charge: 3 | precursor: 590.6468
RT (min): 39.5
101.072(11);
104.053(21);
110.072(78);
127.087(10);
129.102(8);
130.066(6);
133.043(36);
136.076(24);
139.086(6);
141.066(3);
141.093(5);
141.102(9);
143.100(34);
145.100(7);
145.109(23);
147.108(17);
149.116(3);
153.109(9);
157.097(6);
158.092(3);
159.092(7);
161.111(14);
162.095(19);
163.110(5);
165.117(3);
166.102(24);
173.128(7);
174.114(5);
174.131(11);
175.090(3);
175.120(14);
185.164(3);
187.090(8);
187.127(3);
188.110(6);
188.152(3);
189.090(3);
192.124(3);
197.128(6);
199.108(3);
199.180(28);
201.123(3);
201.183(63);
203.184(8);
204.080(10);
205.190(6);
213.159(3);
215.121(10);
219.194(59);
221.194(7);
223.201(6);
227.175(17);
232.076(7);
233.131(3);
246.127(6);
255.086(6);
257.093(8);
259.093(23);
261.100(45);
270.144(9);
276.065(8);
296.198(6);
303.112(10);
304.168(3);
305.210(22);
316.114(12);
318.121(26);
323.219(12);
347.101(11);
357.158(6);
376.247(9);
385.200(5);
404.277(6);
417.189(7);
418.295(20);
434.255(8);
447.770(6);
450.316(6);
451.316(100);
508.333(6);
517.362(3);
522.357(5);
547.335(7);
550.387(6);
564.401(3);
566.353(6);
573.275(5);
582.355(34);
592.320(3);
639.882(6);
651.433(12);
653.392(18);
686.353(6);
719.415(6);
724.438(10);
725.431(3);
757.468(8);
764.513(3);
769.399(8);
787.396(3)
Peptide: LLADC(cam)ITVC(cam)AAMK(itraq8) - very high, 99%
PTMs: carbamidomethylation on C5, carbamidomethylation on C9 and an iTRAQ 8-plex tag on K13
Explained intensity: 27%
Bonds covered: 8 of 12
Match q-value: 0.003
Protein: Beta globin (Q8JH87)
Protein positions: 105-117
Protein's organism: Ctenopharyngodon idella
Measured neutral mass: 1768.919 Da
Peak assignments: imm M 104.05; imm C(cam) 133.04; a_2 199.18; b_2 227.18; internal C(cam)AA 303.11; intact tag 305.21; internal ADC(cam) 347.10; y_1 451.32; b_5 573.28; y_2 582.36; y_3 653.39; b_6 686.35; y_4 724.44; b_7-H2O 769.40; b_7 787.40

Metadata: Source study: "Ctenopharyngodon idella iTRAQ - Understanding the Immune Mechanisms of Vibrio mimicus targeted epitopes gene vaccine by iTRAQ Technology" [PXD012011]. Species of origin: Ctenopharyngodon idella. Digestion protease: trypsin. MS/MS acquired on Q Exactive.